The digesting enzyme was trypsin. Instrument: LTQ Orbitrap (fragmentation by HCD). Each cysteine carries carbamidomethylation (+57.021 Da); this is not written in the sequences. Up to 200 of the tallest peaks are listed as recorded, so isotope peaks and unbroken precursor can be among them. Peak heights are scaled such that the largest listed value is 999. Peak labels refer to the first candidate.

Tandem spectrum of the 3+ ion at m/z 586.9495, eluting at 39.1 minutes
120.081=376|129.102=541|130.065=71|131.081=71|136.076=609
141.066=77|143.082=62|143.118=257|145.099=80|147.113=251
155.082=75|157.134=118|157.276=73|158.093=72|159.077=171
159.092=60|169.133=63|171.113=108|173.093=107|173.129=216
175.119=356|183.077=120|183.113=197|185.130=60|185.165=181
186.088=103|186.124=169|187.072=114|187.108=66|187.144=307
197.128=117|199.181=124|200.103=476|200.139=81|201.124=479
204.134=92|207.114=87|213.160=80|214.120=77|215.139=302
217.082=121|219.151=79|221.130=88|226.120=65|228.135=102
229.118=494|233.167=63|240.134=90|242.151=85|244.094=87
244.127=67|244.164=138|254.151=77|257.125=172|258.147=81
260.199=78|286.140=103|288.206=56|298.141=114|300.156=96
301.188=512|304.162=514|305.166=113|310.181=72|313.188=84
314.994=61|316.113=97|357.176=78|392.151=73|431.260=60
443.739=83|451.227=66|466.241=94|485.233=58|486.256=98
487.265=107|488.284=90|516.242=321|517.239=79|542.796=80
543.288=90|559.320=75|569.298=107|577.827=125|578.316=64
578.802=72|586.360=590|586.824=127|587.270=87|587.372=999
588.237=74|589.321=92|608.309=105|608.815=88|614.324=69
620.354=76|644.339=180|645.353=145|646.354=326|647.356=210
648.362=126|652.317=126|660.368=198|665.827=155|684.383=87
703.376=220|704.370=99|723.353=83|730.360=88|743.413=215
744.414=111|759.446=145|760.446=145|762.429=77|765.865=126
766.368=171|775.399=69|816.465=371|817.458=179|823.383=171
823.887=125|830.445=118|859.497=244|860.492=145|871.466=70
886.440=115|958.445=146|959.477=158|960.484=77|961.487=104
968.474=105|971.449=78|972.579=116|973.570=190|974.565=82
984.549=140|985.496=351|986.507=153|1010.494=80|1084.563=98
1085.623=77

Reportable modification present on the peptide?
None to report.

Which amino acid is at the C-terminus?
Arginine (R)

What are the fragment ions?
158.093 y1-NH3, 175.119 y1, 201.124 a2, 229.118 b2, 300.156 b3, 304.162 y2, 305.166 y2 13C, 316.113 DAE internal, 516.242 y4, 542.796 y9 2+, 608.309 y10 2+, 608.815 y10 2+ 13C, 644.339 y5, 665.827 y11 2+, 730.360 y12 2+, 743.413 y6, 744.414 y6 13C, 765.865 y13 2+, 766.368 y13 2+ 13C, 823.383 y14 2+, 823.887 y14 2+ 13C, 871.466 y7, 968.474 y8-NH3, 985.496 y8, 986.507 y8 13C, 1084.563 y9

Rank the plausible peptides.
1. LDAEDMVNQVKPDER, near certain, 99%